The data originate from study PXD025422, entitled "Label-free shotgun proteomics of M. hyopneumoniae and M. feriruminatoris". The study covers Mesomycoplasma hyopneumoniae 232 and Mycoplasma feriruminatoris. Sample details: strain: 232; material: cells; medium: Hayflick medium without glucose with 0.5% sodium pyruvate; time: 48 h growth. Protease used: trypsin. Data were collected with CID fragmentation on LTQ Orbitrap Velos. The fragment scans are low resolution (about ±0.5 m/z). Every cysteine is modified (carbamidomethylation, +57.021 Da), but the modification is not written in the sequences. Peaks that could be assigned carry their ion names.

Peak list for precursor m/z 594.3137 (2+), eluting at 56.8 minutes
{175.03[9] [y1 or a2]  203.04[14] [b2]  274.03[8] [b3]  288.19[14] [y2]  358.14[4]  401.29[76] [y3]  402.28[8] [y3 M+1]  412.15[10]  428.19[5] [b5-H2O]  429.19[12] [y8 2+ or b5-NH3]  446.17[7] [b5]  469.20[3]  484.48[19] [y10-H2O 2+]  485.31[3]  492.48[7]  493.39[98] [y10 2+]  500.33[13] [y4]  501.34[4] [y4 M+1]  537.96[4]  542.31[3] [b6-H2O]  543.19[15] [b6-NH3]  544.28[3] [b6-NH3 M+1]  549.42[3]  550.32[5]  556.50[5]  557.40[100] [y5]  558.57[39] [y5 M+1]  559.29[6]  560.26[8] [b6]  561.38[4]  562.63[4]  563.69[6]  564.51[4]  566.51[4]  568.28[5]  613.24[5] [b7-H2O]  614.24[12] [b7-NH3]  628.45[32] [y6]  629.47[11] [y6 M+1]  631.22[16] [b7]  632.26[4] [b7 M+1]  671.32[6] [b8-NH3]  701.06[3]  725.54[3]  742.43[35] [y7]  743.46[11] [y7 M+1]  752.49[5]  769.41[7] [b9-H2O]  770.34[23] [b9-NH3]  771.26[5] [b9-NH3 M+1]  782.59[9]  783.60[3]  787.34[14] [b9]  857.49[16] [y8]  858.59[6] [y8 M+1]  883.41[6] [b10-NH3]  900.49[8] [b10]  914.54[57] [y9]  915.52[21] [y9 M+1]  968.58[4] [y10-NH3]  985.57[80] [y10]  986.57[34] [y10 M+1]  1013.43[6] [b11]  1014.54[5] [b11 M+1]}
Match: AMAGDNAGVLLR (99%)
Mods: none | Formula: C49H86N16O16S | Calculated mass: 1186.6128 Da | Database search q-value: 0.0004 | Species: Mesomycoplasma hyopneumoniae | Residues whose order the peaks leave open: A1-M2